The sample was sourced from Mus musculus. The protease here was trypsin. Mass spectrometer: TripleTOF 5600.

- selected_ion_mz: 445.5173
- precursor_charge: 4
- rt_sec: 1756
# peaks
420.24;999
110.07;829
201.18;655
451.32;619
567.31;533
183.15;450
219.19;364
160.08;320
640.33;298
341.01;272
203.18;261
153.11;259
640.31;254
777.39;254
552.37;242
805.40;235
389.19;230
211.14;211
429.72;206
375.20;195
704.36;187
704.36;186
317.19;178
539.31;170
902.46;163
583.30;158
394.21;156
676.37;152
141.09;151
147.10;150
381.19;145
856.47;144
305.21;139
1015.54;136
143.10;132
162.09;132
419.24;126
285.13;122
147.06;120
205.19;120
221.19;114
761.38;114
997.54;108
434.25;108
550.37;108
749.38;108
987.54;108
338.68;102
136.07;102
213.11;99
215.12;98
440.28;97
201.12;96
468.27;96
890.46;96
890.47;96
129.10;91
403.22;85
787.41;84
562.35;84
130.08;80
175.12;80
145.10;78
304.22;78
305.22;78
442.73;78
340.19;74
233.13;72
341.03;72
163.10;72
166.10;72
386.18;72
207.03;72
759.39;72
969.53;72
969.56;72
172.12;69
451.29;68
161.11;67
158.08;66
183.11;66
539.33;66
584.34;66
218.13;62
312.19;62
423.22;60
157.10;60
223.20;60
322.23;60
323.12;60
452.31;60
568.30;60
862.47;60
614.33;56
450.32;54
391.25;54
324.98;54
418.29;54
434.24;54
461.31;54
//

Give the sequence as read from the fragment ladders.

Precursor (4+) at m/z 445.5173: neutral mass 1778.040 Da.

b ions read from the N-terminal end; the starting point is a proton (1.007):
b1 420.24: +419.23 = D with the terminal +304.21
b2 567.31: +147.07 = F
b3 704.36: +137.05 = H
b4 805.40: +101.04 = T
b5 902.46: +97.06 = P
b6 1015.54: +113.08 = L/I
How far from the last b ion to MH+ minus water? 745.50 = a gap that this step does not resolve

Partial sequence: (+304.21)-DFHTPL(745.50 Da). Read L as L or I.

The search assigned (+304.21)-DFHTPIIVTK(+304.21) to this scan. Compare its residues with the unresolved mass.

IVTK(+304.21) weighs 745.500, for the gap of 745.50.
The whole peptide comes to 1778.055 Da, against 1778.040 measured.

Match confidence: strong
Interpreted peaks:
110.07,immonium H
394.21,b4-H2O^2
403.22,b4^2
420.24,b1
442.73,b5-H2O^2
451.32,y1
539.31,a2
552.37,y2
567.31,b2
676.37,a3
704.36,b3
787.41,b4-H2O
805.40,b4
902.46,b5
997.54,b6-H2O
1015.54,b6